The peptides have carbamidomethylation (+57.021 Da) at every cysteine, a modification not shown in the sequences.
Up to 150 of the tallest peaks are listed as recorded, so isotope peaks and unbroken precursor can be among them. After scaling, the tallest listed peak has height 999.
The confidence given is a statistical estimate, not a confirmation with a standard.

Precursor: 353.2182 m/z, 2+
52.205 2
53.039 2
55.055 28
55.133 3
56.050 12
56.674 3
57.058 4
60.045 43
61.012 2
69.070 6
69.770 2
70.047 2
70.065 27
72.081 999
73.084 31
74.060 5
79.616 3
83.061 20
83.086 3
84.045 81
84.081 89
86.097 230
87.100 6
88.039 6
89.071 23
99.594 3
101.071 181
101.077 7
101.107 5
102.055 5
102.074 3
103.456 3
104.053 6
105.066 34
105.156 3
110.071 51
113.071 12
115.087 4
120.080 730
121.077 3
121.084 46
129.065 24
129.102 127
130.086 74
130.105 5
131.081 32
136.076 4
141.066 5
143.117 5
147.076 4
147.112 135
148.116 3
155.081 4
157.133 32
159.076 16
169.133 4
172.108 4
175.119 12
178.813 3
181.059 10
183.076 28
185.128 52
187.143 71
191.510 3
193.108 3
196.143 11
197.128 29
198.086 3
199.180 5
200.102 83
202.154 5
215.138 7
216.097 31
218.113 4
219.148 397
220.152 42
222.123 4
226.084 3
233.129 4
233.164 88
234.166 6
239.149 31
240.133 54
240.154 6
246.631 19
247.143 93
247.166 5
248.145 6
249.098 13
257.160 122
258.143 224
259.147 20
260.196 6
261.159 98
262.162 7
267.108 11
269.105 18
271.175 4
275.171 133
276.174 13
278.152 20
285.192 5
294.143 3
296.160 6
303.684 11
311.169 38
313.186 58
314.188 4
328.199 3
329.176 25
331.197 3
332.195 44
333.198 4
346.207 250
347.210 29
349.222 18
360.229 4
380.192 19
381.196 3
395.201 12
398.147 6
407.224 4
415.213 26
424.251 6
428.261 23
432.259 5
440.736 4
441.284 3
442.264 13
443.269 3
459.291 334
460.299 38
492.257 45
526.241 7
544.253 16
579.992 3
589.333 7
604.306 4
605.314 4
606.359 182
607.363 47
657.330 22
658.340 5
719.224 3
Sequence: VFVVGGK
Confidence: 0.99
Modifications: none
Chemical formula: C34H56N8O8
Calculated monoisotopic mass: 704.4221 Da
Mass error: -0.4 ppm
Matched intensity: 59%
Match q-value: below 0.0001
Taxon: Mytilus edulis
Measured neutral mass: 704.422 Da
Residues the ladder does not order: V4-G6
Peak assignments:
* 147.112 = y1+
* 459.291 = y5+
* 606.359 = y6+
* 303.684 = y6++
* 247.143 = b2+
* 346.207 = b3+
* 129.102 = y1-H2O+
* 130.086 = y1-NH3+
* 442.264 = y5-NH3+
* 589.333 = y6-NH3+
* 328.199 = b3-H2O+
* 219.148 = a2+
* 313.186 = int. VVGG
* 72.081 = Imm-V
* 84.081 = Imm-K-NH3
* 101.107 = Imm-K
* 120.080 = Imm-F
* 73.084 = Imm-V isotope
* 121.084 = Imm-F isotope
* 130.105 = y1-H2O+ isotope
* 148.116 = y1+ isotope
* 220.152 = a2+ isotope
* 248.145 = b2+ isotope
* 314.188 = int. VVGG isotope
* 347.210 = b3+ isotope
* 443.269 = y5-NH3+ isotope
* 460.299 = y5+ isotope
* 607.363 = y6+ isotope

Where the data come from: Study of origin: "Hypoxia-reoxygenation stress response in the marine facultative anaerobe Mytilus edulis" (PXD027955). Material from Mytilus edulis was analysed. Conditions of this sample: material: digestive gland mitochondria; extract: phosphoprotein enrichment; treatment: normoxic control. Peptides were generated by digestion with trypsin. Data were collected on Q Exactive.